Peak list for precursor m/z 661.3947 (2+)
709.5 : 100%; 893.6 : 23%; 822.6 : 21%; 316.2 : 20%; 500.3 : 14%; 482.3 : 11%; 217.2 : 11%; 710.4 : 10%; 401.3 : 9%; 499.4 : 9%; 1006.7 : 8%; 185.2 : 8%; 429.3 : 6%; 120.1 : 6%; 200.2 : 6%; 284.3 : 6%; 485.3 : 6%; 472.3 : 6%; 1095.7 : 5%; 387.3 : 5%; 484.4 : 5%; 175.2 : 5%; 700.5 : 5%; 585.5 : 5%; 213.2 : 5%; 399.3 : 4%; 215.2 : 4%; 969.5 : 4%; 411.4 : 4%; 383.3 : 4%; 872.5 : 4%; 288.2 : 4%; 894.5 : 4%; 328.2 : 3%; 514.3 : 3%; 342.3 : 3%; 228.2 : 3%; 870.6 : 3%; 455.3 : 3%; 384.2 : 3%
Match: TDVLALPLPQVR 99%
PTMs: none
Matched intensity: 70%
Order taken from the database: T1-D2, P7-L8, P9-V11
Assignments: 709.5 = y6 | 893.6 = y8 | 822.6 = y7 | 316.2 = b3 | 500.3 = b5 | 482.3 = b5-H2O or y4-NH3 | 217.2 = b2 | 401.3 = a4 | 499.4 = y4 | 1006.7 = y9 | 429.3 = b4 | 472.3 = a5 | 175.2 = y1 | 585.5 = a6 | 411.4 = b4-H2O | 288.2 = a3 | 894.5 = y8 iso1

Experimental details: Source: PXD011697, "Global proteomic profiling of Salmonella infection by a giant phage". Sample details: organism: Salmonella enterica serovar Typhimurium; material: cells; medium: M9CA medium with glucose. The digest was prepared with trypsin. Instrument = Orbitrap Fusion Lumos. Low-resolution MS/MS; allow 0.5 m/z on fragment masses.